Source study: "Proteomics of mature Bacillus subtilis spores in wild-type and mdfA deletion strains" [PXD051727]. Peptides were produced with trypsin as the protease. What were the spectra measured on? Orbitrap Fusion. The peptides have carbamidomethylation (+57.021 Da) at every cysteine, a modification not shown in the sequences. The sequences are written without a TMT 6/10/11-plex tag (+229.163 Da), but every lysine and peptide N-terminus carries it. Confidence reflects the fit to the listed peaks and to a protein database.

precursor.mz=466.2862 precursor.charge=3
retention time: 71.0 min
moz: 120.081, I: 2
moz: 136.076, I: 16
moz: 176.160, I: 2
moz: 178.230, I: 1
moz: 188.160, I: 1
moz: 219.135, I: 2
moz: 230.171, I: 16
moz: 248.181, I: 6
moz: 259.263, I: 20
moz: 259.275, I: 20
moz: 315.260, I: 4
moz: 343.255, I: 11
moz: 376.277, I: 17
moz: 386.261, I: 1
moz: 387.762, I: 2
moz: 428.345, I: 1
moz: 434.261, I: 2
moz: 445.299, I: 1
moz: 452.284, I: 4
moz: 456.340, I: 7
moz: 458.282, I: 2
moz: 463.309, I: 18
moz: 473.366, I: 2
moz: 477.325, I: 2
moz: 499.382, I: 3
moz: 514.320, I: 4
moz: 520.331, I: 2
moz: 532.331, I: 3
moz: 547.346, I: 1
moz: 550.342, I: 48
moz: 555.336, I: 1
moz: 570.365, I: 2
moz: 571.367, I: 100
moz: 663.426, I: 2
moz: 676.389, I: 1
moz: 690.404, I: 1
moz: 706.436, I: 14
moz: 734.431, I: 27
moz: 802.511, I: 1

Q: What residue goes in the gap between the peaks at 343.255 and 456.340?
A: The gap is 113.085, which matches leucine or isoleucine (L/I), residue mass 113.084.

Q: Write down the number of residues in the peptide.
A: Residue count: 8.

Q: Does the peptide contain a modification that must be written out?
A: No.

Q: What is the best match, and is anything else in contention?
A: LIDYISSK
Confidence: 0.99
Other candidates: none

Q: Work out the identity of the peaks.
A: imm(Y) = 136.076, whole tag = 230.171, a1+ = 315.260, b1+ = 343.255, y1+ = 376.277, a2+ = 428.345, y2-H2O+ = 445.299, b2+ = 456.340, y2+ = 463.309, y3-H2O+ = 532.331, y3+ = 550.342, b3+ = 571.367, y4+ = 663.426, a4+ = 706.436, b4+ = 734.431

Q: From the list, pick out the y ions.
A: y1, y2, y3 and y4.

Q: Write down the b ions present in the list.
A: b1, b2, b3 and b4.

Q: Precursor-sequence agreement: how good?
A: The calculated m/z is 466.2866, so the error is -0.8 ppm.

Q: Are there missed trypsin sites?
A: None.